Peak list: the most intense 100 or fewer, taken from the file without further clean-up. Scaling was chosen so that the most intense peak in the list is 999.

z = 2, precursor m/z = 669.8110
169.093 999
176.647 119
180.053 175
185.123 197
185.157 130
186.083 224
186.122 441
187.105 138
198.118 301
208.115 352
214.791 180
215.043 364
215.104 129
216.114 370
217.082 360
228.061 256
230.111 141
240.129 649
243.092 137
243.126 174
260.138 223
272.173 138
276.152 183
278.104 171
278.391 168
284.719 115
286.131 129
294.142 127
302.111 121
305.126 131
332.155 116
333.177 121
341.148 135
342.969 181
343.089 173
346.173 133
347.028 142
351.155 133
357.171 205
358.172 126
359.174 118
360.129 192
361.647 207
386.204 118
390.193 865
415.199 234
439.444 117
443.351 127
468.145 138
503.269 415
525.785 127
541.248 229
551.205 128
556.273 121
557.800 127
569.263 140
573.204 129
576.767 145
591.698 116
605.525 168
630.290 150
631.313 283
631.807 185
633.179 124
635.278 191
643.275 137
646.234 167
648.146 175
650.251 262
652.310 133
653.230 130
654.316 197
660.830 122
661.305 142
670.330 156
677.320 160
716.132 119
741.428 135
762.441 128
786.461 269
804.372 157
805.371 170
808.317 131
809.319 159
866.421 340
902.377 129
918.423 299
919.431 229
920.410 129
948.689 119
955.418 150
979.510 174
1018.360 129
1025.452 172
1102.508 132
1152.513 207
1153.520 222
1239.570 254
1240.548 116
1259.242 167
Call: VSAYNDWINEK
Match confidence: near certain, 99%
Modifications: none | Calculated monoisotopic mass: 1337.6252 Da | Backbone bonds with an ion: 9 of 10 | Precursor neutral mass: 1337.607 Da | Order not shown by the fragments: E10-K11
Peak annotations: [(169.093, "b2-H2O"), (187.105, "b2"), (240.129, "b3-H2O"), (276.152, "y2"), (357.171, "internal INE"), (390.193, "y3"), (415.199, "internal DWI"), (503.269, "y4"), (541.248, "y8 2+"), (576.767, "y9 2+"), (650.251, "b6"), (661.305, "prec-NH3 2+"), (804.372, "y6"), (918.423, "y7"), (919.431, "y7 iso1"), (1152.513, "y9"), (1153.520, "y9 iso1"), (1239.570, "y10")]

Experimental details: Proteolysis was carried out with trypsin.